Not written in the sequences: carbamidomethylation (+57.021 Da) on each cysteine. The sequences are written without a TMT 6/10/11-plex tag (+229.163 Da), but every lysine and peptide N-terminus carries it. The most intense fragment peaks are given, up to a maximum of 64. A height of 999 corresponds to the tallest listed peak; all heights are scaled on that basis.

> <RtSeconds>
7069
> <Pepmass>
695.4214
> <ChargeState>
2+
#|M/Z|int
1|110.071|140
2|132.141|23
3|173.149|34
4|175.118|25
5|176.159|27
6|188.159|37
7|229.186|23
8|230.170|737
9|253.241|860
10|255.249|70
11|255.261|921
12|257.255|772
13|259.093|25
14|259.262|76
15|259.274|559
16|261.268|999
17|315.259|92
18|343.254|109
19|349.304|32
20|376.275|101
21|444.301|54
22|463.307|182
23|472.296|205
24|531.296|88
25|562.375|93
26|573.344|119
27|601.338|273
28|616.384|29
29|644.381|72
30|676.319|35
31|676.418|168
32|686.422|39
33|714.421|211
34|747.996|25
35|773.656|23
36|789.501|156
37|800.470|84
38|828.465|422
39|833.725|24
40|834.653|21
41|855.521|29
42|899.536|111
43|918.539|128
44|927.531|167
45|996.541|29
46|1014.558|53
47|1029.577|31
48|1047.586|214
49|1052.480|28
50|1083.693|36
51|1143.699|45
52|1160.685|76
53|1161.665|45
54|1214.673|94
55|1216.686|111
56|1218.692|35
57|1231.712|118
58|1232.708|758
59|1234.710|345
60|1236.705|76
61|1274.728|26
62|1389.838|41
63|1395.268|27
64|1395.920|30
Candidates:
  LEELNVSK (prob. 0.99)
Modified residues: only the fixed ones
Molecular formula: C56[13C]8H110N12[15N]2O19
Theoretical neutral mass: 1388.8281 Da
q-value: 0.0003
Protein match: IF rod domain-containing protein (MGAL_10B045472, A0A8B6FYZ0)
Residues: 432-439
Order not fixed by the main ion series: none
Peak annotations: 230.170 = whole tag | 828.465 = b5 | 601.338 = b3 | 1047.586 = y7 | 714.421 = b4 | 472.296 = b2 | 463.307 = y2 | 676.418 = y4 | 927.531 = b6 | 789.501 = y5 | 918.539 = y6 | 573.344 = a3 | 899.536 = a6 | 343.254 = b1 | 376.275 = y1 | 562.375 = y3 | 315.259 = a1 | 800.470 = a5 | 444.301 = a2 | 1014.558 = b7 | 1389.838 = p | 686.422 = p-H2O^2 | 1029.577 = y7-H2O

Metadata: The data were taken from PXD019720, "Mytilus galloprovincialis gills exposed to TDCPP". The sample is from Mytilus galloprovincialis. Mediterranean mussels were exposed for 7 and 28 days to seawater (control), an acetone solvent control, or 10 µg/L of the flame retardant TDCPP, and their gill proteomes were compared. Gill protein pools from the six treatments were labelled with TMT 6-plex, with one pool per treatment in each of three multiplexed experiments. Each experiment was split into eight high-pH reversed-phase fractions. Sample conditions: run type: fraction series; material: gills; mixed conditions: control, solvent control (acetone) and TDCPP 10 µg/L at 7 and 28 days; extract: high pH reversed-phase peptide fraction; fraction: fraction 4. enzyme=trypsin. Instrument = LTQ Orbitrap Elite.